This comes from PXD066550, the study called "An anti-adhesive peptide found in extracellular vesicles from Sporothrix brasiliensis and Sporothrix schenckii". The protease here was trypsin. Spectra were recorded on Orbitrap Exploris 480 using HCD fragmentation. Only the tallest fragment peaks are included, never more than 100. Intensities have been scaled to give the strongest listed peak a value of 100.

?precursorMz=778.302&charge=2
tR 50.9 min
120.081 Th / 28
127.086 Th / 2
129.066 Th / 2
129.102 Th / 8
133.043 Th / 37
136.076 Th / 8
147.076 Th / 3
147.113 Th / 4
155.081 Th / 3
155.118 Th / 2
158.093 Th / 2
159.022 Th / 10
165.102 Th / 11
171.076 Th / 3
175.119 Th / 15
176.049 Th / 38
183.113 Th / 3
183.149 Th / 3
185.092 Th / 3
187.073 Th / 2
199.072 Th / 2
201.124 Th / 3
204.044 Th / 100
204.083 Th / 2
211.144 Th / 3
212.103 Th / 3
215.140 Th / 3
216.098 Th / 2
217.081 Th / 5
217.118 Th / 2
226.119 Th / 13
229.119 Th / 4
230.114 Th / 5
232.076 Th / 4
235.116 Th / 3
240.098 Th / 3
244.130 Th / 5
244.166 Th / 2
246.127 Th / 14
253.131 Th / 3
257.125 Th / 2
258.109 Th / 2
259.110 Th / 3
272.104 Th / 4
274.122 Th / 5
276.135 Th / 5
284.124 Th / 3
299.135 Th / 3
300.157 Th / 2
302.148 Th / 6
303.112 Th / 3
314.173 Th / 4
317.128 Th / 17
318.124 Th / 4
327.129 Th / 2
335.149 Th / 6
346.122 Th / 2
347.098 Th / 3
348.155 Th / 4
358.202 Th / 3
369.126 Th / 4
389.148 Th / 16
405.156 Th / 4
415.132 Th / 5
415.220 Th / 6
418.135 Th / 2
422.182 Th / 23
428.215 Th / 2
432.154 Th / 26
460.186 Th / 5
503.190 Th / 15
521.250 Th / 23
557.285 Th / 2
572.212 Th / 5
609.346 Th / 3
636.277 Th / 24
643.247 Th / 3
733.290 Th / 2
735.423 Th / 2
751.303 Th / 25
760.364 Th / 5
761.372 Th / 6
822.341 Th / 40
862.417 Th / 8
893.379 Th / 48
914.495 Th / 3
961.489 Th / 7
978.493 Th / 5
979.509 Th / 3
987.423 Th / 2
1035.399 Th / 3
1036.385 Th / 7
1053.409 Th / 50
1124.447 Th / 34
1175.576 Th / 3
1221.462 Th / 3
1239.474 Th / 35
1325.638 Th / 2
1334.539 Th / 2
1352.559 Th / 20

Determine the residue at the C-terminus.
Arginine, symbol R.

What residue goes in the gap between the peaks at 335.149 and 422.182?
The residue mass of serine (S) is 87.032, which matches the gap of 87.033.

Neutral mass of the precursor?
1554.589 Da, calculated as (m/z − 1.00728) × 2.

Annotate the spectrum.
133.043: immonium C(cam); 158.093: y1-NH3; 175.119: y1; 176.049: a1; 187.073: internal-DA; 201.124: internal-LD-CO; 204.044: b1; 229.119: internal-LD; 232.076: internal-AC[Carbamidomethyl]; 258.109: internal-AAD; 300.157: internal-LDA; 303.112: internal-AC[Carbamidomethyl]A; 317.128: b2; 318.124: y2-NH3; 335.149: y2; 405.156: y3-NH3; 422.182: y3; 432.154: b3; 460.186: internal-LDAC[Carbamidomethyl]; 503.190: b4; 521.250: y4; 636.277: y5; 733.290: y6-H2O; 751.303: y6; 822.341: y7; 893.379: y8; 1035.399: y9-H2O; 1036.385: y9-NH3; 1053.409: y9; 1124.447: y10; 1221.462: b11; 1239.474: y11; 1334.539: y12-H2O; 1352.559: y12

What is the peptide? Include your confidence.
[Carbamyl]-C[Carbamidomethyl]LDAC[Carbamidomethyl]AADDVSC[Carbamidomethyl]R
ID confidence: high